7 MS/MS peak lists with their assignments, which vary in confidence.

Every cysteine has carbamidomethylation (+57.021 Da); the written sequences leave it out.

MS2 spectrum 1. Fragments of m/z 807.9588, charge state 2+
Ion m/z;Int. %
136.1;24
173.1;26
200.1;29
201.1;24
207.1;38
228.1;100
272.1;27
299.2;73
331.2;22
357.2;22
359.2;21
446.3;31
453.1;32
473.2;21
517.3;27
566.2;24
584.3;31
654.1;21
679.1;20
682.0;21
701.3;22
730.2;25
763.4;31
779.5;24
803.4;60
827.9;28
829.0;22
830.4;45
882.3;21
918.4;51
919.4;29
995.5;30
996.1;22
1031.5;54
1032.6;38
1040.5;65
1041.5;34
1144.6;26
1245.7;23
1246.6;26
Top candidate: VQAATLIN[+0.9840]SQAASLVK (98%)
Precursor mass error: +2.6 ppm
Explained intensity: 49%
Order taken from the database: V1-Q2, S9-A11, L14-K16
Assignments: a2 at 200.1 | b2 at 228.1 | b3 at 299.2 | y3 at 359.2 | y4 at 446.3 | y5 at 517.3 | b6-H2O at 566.2 | b6 at 584.3 | y8 at 803.4 | b9-NH3 at 882.3 | y9 at 918.4 | y9 13C at 919.4 | y10 at 1031.5 | y10 13C at 1032.6 | y11 at 1144.6 | y12 at 1245.7

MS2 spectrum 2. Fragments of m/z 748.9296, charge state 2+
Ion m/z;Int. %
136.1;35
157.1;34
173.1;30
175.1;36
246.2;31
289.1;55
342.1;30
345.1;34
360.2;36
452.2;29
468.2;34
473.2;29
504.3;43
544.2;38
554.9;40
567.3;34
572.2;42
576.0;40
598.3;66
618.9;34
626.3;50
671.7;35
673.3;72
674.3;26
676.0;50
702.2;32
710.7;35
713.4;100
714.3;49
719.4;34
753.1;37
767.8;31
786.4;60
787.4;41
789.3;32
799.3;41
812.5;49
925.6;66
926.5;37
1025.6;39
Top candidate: LACQVLVN[+0.9840]GPVVVK (98%)
Precursor mass error: +0.9 ppm
Explained intensity: 34%
Order taken from the database: L1-Q4, G9-V12, V13-K14
Assignments: a2 at 157.1 | y2 at 246.2 | b3 or y3 at 345.1 | b4 at 473.2 | a5 at 544.2 | b5 at 572.2 | y6 at 598.3 | y7 at 713.4 | y7 13C at 714.3 | y8 at 812.5 | y9 at 925.6 | y9 13C at 926.5

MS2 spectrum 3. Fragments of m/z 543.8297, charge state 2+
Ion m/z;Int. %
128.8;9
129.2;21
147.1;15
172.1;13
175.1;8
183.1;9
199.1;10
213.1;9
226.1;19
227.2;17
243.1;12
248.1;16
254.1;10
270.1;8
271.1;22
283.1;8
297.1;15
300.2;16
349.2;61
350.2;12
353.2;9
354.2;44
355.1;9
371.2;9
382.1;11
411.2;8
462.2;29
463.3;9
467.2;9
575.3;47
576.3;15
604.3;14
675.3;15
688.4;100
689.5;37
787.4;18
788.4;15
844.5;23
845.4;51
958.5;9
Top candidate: ELRIILDSK (98%)
Precursor mass error: +0.4 ppm
Explained intensity: 51%
Order taken from the database: E1-L2, D7-S8
Assignments: y1-H2O at 129.2 | y1 at 147.1 | b2 at 243.1 | y3 at 349.2 | y3 13C at 350.2 | a3 at 371.2 | b3-NH3 at 382.1 | y4 at 462.2 | y4 13C at 463.3 | y5 at 575.3 | y5 13C at 576.3 | y6 at 688.4 | y6 13C at 689.5 | y7 at 844.5

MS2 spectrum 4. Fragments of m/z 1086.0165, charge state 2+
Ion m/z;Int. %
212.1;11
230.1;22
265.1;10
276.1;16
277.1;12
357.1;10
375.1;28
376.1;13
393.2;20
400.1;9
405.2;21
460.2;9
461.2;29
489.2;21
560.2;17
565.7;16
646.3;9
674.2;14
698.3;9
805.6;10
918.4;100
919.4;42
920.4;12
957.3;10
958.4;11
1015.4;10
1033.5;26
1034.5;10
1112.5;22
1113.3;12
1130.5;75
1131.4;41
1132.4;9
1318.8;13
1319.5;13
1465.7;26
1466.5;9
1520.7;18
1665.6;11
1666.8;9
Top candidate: QTYIAEFSTPN[+0.9840]GSQQIETR (95%)
Precursor mass error: +0.3 ppm
Explained intensity: 74%
Order taken from the database: Q1-T2, A5-E6, S8-T9, G12-Q14, Q15-I16, T18-R19
Assignments: b2-H2O at 212.1 | b2 at 230.1 | y2 at 276.1 | b3-H2O at 375.1 | b3 at 393.2 | y3 at 405.2 | b4-NH3 at 489.2 | b5-NH3 at 560.2 | y10^2 at 565.7 | y5 at 646.3 | y8 at 918.4 | y8 13C at 919.4 | y9 at 1033.5 | y9 13C at 1034.5 | y10-H2O at 1112.5 | y10-H2O 13C at 1113.3 | y10 at 1130.5 | y10 13C at 1131.4 | y12 at 1318.8 | y13 at 1465.7 | y13 13C at 1466.5 | y15 at 1665.6 | y15 13C at 1666.8

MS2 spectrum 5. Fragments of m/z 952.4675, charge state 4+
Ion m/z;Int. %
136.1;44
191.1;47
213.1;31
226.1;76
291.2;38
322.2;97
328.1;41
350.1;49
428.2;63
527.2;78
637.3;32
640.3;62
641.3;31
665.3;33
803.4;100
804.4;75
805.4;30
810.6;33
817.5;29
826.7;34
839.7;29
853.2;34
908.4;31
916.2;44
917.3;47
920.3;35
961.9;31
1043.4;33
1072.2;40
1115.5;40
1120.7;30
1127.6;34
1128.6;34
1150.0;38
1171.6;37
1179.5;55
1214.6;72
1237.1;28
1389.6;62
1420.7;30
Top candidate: YWPKPNNNFGDMSGNLTRPSTAPDDIIYLVHSGK picked at isotope +2 (80%); alternatively YWPKPNNNFGDMSGN[+0.9840]LTRPSTAPDDIIYLVHSGK picked at isotope +1 (5%)
A deamidated peptide is hard to tell from a heavier isotope of the unmodified one.
Assignments under the best match: immonium Y at 136.1 | y3 at 291.2 | a2 at 322.2 | b2 at 350.1 | y4 at 428.2 | y5 at 527.2 | y6 at 640.3 | y6 13C at 641.3 | y7 at 803.4 | b22^3 at 817.5 | b30-H2O^3 or y31^3 at 1120.7 | y21^2 at 1127.6 | y22^2 at 1171.6 | y23^2 at 1237.1

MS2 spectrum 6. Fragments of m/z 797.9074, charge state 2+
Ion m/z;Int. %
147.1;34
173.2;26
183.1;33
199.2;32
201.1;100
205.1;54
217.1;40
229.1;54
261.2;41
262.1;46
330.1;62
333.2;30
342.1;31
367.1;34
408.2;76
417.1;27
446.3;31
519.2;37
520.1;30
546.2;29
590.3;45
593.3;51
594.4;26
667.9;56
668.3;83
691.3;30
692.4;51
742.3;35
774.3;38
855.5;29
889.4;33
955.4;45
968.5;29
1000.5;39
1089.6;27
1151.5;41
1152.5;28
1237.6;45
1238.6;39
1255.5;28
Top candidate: TDILSLLM[+15.9949]TAQDEK picked at isotope +1 (90%)
Explained intensity: 19%
Order taken from the database: T1-D2, S5-M8, Q11-E13
Assignments: y1 at 147.1 | b2 at 217.1 | b3 at 330.1 | y4 at 519.2 | y5 at 590.3 | y6 at 691.3 | y10 at 1151.5 | y10 13C at 1152.5

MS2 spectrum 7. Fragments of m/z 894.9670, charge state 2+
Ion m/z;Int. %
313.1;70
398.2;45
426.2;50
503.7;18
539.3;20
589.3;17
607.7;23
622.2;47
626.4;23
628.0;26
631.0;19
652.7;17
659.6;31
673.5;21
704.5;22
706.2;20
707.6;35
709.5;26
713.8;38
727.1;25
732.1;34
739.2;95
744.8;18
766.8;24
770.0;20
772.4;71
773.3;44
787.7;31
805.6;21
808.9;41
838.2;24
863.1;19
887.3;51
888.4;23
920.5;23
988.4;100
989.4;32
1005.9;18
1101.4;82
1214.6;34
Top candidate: YVPSGAIITN[+0.9840]QQQVNR (40%); alternatively YVPSGAIITNQQQVN[+0.9840]R (10%)
Too few site-determining ions to place the modification firmly.
Assignments under the best match: y10^2 at 607.7 | y6 at 772.4 | y6 13C at 773.3 | y7 at 887.3 | y7 13C at 888.4 | y8 at 988.4 | y8 13C at 989.4 | y9 at 1101.4 | y10 at 1214.6

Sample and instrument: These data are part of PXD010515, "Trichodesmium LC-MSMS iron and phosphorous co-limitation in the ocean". Sample: Trichodesmium erythraeum IMS101. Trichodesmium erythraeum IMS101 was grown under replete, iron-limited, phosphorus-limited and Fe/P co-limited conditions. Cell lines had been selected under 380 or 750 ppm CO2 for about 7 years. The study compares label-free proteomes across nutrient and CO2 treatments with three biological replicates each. Experimental condition: strain: IMS101. Digestion of the proteins employed trypsin. Data acquired on Orbitrap Fusion. Expect fragment mass errors of up to 0.5 m/z.